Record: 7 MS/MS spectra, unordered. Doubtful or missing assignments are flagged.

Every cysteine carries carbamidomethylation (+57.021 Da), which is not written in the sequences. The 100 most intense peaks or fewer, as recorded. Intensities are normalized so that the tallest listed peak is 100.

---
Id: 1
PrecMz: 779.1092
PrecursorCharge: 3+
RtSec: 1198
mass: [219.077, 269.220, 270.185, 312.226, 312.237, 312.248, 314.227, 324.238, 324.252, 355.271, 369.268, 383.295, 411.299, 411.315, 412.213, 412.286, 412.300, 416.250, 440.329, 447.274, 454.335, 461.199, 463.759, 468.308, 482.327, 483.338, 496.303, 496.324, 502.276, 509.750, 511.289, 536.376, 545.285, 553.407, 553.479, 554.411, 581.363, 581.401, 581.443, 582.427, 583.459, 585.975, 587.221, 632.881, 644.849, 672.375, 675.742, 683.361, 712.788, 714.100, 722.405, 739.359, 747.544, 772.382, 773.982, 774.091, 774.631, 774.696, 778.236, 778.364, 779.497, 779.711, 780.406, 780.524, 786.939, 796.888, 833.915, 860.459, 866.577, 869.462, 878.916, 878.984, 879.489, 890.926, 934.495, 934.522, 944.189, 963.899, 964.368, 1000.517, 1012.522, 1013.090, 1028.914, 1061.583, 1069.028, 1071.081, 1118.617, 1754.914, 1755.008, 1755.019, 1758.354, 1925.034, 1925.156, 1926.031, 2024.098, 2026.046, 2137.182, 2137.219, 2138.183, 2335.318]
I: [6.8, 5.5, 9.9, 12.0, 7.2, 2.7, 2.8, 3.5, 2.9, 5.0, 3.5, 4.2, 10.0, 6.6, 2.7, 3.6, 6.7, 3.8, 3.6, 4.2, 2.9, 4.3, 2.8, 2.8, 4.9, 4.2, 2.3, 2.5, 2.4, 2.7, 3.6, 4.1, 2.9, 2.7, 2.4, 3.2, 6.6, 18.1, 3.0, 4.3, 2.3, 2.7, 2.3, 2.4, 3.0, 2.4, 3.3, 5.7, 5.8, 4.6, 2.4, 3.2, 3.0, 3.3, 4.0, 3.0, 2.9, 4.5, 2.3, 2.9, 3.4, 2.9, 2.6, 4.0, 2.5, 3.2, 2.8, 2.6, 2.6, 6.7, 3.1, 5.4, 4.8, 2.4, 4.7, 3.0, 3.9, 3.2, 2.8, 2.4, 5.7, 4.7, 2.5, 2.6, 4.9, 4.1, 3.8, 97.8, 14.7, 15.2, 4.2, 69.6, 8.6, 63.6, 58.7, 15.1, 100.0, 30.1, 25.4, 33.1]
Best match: VVLVGLPSGAVVNSDVFWHVLK - 0.90
Identified fragments:
496.324  y4
1754.914  y16
934.495  y17++
1925.034  y18
2024.098  y19
2137.182  y20
1118.617  y21++
312.226  b3
411.299  b4
581.401  b6
869.462  y16-NH3++
553.407  a6
2335.318  parent
511.289  internal PSGAVV
1926.031  y18 13C
2138.183  y20 13C

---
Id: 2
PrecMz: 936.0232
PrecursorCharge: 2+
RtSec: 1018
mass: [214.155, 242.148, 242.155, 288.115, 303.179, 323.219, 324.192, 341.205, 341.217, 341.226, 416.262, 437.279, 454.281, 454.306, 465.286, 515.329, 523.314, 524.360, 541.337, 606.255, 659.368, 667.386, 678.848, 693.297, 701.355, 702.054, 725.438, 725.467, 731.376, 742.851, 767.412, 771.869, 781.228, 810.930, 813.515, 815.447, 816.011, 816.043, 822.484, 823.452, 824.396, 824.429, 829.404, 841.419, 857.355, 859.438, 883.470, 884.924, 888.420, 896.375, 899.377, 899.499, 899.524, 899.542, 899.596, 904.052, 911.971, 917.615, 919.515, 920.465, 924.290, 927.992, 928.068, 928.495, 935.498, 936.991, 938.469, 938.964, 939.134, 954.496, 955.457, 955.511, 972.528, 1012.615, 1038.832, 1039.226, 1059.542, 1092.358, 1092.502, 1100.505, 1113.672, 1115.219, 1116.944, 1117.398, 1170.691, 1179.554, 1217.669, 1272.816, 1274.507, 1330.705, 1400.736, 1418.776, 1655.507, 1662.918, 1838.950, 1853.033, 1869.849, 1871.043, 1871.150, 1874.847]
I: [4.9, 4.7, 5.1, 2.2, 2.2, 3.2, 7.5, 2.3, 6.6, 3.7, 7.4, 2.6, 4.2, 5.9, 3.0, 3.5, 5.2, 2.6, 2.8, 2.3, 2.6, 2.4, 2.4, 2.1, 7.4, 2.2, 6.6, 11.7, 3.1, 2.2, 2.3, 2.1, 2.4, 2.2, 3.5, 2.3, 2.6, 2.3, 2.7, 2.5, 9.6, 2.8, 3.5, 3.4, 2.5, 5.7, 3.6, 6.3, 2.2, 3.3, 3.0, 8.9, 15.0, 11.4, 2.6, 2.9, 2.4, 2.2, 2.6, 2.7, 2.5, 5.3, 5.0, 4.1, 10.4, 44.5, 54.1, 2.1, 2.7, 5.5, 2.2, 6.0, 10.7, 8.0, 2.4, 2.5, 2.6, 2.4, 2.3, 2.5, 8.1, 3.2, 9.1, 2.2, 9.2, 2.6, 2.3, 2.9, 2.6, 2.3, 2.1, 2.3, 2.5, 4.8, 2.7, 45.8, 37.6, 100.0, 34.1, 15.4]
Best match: QIVLSCGTISSPLVLQR - 0.99
Identified fragments:
303.179  y2
416.262  y3
515.329  y4
725.467  y6
899.524  y8
1012.615  y9
1113.672  y10
1170.691  y11
1330.705  y12
815.447  y15++
242.148  b2
341.217  b3
454.306  b4
541.337  b5
701.355  b6
859.438  b8
972.528  b9
1059.542  b10
1400.736  y13-NH3
324.192  b3-NH3
437.279  b4-NH3
523.314  b5-H2O
841.419  b8-H2O
954.496  b9-H2O
214.155  a2
1871.043  parent

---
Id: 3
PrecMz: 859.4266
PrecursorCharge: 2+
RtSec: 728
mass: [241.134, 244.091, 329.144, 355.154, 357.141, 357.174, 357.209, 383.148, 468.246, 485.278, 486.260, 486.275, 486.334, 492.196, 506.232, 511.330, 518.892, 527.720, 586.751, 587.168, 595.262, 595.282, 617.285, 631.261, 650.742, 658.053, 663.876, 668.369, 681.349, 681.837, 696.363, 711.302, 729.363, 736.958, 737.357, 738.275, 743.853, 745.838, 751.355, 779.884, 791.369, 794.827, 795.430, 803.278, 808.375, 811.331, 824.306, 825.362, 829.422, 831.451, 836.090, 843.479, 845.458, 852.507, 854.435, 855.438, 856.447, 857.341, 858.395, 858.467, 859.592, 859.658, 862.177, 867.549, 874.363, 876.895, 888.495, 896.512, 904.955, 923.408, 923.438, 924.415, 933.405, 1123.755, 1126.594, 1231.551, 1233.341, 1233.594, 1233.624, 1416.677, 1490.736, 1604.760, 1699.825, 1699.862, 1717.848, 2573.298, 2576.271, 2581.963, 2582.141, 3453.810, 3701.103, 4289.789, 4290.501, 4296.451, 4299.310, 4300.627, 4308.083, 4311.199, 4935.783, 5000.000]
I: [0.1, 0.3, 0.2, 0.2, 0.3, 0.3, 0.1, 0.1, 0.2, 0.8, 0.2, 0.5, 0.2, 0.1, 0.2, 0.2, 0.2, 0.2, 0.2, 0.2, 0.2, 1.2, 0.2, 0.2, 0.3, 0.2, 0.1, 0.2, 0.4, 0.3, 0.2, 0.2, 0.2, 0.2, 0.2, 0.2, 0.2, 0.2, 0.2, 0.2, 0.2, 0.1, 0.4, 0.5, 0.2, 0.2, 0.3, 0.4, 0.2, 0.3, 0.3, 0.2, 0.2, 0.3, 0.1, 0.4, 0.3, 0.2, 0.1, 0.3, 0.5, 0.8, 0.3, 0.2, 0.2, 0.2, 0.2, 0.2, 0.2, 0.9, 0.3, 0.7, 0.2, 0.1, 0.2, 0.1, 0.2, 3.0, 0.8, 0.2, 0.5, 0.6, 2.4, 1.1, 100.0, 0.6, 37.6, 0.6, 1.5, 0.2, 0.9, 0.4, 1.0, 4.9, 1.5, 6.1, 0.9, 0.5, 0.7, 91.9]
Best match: INEKPNVVNDYEAGR - 0.60
Identified fragments:
595.282  y5
923.408  y8
1233.594  y11
617.285  y11++
681.349  y12++
1490.736  y13
1604.760  y14
357.174  b3
485.278  b4
696.363  b6
795.430  b7
743.853  b13++
737.357  y13-NH3++
468.246  b4-NH3
668.369  a6
1717.848  parent
924.415  y8 13C

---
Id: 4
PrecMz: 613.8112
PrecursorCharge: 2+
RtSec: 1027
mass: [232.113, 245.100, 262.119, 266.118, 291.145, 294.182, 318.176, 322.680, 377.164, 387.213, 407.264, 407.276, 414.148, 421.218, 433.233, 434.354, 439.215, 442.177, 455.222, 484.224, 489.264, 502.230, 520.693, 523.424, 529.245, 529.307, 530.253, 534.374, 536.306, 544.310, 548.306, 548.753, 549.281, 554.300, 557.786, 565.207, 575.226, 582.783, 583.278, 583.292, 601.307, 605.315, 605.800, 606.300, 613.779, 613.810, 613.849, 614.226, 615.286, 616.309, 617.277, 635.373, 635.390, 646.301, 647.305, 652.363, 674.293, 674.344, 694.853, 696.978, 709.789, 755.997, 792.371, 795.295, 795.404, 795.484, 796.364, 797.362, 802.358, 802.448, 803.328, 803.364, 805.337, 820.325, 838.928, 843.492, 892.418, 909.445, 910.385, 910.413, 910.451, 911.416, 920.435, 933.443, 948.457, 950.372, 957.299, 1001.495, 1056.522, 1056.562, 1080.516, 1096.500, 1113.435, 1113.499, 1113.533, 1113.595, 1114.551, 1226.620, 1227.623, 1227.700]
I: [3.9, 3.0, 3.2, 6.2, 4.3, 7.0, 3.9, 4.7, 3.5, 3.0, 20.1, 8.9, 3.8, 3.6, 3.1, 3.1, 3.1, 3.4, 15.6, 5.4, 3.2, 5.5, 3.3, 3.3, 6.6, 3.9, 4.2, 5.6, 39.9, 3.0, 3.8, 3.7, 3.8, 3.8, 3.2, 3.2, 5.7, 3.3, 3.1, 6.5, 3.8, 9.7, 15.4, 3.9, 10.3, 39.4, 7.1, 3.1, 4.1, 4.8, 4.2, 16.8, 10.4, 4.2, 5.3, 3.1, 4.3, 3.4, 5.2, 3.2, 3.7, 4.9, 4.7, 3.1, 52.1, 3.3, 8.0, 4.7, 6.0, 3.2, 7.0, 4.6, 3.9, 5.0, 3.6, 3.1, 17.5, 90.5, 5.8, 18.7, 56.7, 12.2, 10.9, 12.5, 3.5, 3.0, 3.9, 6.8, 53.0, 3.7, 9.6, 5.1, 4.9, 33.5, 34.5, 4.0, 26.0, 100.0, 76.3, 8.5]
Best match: LGFNCVELFK - 0.99
Identified fragments:
294.182  y2
407.264  y3
536.306  y4
635.373  y5
795.404  y6
909.445  y7
455.222  y7++
1056.522  y8
1113.533  y9
318.176  b3
933.443  b8
1080.516  b9
892.418  y7-NH3
1096.500  y9-NH3
548.753  y9-NH3++
575.226  b5-NH3
674.293  b6-NH3
802.358  b7-H2O
803.328  b7-NH3
613.810  parent++
1226.620  parent
262.119  internal FN
502.230  internal CVEL
803.364  b7-H2O 13C
910.451  y7 13C
1227.623  parent 13C

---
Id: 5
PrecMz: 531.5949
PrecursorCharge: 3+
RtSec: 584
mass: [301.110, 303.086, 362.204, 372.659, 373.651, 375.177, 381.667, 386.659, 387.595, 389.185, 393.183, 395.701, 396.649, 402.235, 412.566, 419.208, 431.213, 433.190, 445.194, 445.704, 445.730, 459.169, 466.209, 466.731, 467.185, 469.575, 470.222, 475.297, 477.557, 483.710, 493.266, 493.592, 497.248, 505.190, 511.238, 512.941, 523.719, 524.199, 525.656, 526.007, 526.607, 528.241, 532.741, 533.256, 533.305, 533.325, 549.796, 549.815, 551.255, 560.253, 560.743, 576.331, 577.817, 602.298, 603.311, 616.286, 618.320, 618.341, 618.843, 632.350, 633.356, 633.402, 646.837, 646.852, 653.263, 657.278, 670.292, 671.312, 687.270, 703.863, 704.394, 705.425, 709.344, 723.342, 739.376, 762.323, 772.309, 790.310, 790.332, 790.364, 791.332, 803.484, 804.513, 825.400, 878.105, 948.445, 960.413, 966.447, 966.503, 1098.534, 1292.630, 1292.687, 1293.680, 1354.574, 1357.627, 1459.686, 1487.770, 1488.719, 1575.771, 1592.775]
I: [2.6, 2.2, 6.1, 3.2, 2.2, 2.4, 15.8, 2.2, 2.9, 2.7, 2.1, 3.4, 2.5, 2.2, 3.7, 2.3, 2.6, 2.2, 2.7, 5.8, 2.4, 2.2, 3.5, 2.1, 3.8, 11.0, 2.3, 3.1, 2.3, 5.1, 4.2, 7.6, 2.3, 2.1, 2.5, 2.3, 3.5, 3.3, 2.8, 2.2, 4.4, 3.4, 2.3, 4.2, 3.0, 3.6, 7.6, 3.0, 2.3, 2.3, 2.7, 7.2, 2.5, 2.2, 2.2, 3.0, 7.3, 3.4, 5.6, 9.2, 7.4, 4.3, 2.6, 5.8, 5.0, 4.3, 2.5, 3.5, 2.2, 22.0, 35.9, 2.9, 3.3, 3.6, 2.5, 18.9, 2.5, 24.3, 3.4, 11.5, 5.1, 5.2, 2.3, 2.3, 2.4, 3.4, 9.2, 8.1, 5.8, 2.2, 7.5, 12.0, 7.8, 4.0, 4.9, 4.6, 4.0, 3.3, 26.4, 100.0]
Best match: DANGHGTHVAGTIGSAK - 0.99
Identified fragments:
362.204  y4
475.297  y5
576.331  y6
704.394  y8
402.235  y9++
549.796  y12++
618.320  y13++
1292.687  y14
646.837  y14++
703.863  y15++
469.575  y15+++
739.376  y16++
301.110  b3
653.263  b7
790.332  b8
445.194  b9++
960.413  b10
616.286  b13++
772.309  b8-H2O
386.659  b8-H2O++
1357.627  b15-H2O
762.323  a8
1592.775  parent
433.190  internal HGTH
1293.680  y14 13C

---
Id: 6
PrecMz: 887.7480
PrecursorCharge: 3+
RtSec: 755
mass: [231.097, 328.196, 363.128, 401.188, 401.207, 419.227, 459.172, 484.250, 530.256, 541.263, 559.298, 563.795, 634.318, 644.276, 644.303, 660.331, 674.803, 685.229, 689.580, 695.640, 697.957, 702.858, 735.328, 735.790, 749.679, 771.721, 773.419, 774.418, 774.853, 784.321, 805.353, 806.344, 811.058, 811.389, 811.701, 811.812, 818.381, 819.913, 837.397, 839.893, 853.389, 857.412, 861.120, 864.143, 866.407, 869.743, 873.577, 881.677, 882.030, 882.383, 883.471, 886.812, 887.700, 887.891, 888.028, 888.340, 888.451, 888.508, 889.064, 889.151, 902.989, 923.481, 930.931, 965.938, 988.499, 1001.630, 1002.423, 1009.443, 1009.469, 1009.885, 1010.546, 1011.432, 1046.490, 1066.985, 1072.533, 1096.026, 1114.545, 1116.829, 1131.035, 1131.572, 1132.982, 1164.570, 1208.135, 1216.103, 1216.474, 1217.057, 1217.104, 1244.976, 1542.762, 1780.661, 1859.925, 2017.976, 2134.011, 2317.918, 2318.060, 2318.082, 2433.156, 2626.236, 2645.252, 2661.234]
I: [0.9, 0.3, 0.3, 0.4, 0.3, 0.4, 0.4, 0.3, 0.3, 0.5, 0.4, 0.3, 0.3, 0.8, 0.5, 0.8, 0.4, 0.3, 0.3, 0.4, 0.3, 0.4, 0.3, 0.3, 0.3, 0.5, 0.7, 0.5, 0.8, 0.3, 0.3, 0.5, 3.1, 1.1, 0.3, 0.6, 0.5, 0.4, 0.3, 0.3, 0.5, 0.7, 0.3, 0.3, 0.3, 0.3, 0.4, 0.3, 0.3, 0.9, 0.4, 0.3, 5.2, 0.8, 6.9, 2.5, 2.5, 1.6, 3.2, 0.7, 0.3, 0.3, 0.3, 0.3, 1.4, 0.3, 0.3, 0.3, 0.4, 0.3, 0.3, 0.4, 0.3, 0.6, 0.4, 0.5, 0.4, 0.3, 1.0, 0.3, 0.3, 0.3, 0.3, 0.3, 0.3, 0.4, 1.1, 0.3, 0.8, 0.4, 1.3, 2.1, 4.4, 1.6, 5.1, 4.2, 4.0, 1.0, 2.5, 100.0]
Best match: TEIGQDSAFGNHHAAHGSALGEEGIR - 0.60
Identified fragments:
660.331  y6
773.419  y7
988.499  y10
634.318  y13++
702.858  y14++
1859.925  y18
2017.976  y20
1009.469  y20++
1066.985  y21++
1131.035  y22++
2318.060  y23
1216.103  y24++
811.058  y24+++
231.097  b2
401.207  b4
644.276  b6
328.196  y3-NH3
2661.234  parent
774.418  y7 13C
811.389  y24+++ 13C

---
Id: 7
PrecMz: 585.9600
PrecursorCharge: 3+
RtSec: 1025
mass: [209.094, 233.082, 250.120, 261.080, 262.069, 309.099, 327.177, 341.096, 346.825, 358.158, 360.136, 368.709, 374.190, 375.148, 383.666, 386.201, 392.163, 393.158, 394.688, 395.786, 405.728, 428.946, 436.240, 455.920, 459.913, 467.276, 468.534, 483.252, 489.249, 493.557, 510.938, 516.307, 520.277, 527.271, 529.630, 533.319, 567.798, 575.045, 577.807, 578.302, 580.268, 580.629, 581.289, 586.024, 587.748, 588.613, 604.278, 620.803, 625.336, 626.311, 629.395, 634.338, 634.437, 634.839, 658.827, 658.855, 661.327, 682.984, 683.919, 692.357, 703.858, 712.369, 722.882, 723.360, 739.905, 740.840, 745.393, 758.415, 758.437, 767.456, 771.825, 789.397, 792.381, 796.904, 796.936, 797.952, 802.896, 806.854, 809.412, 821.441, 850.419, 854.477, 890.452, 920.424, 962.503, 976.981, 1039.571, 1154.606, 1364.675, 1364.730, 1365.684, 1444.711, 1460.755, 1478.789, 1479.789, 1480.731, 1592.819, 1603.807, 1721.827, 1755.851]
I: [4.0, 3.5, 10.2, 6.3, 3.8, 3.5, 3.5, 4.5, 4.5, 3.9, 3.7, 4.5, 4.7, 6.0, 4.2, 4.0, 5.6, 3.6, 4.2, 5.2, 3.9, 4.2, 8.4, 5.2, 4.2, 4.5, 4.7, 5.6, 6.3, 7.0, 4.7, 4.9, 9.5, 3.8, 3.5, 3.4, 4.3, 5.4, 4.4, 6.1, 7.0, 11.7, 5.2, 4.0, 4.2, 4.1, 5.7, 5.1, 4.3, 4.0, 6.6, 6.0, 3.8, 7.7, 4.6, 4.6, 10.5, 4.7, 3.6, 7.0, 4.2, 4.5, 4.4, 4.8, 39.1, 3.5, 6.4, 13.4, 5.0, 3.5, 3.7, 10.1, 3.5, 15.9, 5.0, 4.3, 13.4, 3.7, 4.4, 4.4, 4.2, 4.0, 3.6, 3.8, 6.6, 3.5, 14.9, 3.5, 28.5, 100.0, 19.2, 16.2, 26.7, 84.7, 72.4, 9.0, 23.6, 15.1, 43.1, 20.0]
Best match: YNNPLDWSHLLQQK - 0.98
Identified fragments:
516.307  y4
629.395  y5
1039.571  y8
1154.606  y9
577.807  y9++
634.338  y10++
1364.730  y11
1478.789  y12
739.905  y12++
1592.819  y13
796.904  y13++
392.163  b3
620.803  b10++
386.201  y3-NH3
625.336  y10-H2O++
1460.755  y12-H2O
250.120  a2
634.839  y10++ 13C
1479.789  y12 13C

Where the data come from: Proteolysis: trypsin. How were the spectra acquired? On autoflex, using CID.